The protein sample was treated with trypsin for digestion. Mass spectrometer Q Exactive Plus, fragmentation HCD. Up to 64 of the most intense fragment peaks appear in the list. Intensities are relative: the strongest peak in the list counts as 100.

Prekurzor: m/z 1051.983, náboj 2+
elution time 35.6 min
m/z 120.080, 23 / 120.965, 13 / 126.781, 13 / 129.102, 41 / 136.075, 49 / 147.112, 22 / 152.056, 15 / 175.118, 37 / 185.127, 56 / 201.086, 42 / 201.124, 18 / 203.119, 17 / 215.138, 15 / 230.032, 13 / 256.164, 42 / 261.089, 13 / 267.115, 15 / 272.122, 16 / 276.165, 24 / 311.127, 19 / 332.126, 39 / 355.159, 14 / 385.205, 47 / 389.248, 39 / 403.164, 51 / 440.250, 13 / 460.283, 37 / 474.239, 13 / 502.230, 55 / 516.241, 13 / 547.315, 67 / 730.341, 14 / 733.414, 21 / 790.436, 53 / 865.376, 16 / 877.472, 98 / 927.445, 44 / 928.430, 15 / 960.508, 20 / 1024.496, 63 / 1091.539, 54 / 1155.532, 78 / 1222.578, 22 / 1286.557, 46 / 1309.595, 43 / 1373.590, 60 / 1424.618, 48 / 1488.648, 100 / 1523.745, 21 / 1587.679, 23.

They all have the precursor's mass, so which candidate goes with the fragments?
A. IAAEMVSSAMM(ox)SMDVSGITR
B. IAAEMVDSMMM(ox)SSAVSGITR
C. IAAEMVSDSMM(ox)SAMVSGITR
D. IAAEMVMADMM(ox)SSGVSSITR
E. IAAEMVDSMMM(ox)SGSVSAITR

E fits best. The counts of b and y ions that match are 8 for A, 13 for B, 8 for C, 9 for D and 16 for E.

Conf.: good, 95%
Marked peaks: {"y1": 175.118, "b2": 185.127, "int(AE)": 201.086, "int(IT)": 215.138, "b3": 256.164, "int(EM)": 261.089, "int(AAE)": 272.122, "y2": 276.165, "int(AEM)": 332.126, "b4": 385.205, "y3": 389.248, "int(AAEM)": 403.164, "y4": 460.283, "b5": 516.241, "y5": 547.315, "b7": 730.341, "y7": 733.414, "y8": 790.436, "y9": 877.472, "y10-CH4SO": 960.508, "y10": 1024.496, "y11-CH4SO": 1091.539, "y11": 1155.532, "y12-CH4SO": 1222.578, "y14": 1488.648}